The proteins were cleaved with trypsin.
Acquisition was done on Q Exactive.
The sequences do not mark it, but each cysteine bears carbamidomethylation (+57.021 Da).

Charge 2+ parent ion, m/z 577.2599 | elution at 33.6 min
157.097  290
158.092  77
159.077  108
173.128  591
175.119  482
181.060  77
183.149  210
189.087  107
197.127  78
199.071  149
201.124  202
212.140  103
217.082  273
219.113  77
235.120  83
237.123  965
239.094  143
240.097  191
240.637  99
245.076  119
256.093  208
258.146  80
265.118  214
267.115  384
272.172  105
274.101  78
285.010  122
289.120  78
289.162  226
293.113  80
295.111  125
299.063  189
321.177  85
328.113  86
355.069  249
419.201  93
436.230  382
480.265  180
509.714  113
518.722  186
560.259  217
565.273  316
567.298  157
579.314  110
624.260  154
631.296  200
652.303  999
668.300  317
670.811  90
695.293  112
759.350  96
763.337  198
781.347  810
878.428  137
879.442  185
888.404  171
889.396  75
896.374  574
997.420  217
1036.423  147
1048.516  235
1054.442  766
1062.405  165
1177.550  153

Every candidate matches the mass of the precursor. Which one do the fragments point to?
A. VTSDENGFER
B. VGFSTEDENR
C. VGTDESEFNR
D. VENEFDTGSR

Answer: C, VGTDESEFNR. The b and y ions that match come to 3 for A, 6 for B, 11 for C and 2 for D.

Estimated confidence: very high, 99%
Peak assignments: {"b2": 157.097, "y1-NH3": 158.092, "internal GT": 159.077, "y1": 175.119, "internal TD-CO": 189.087, "internal TD-H2O": 199.071, "internal TD": 217.082, "internal DE": 245.076, "internal GTD-H2O": 256.093, "b3": 258.146, "internal GTD": 274.101, "y2": 289.162, "y3-NH3": 419.201, "y3": 436.230, "y9-H2O++": 518.722, "y4": 565.273, "y5": 652.303, "y6-H2O": 763.337, "y6": 781.347, "y7": 896.374, "y8": 997.420, "y9-H2O": 1036.423, "y9": 1054.442}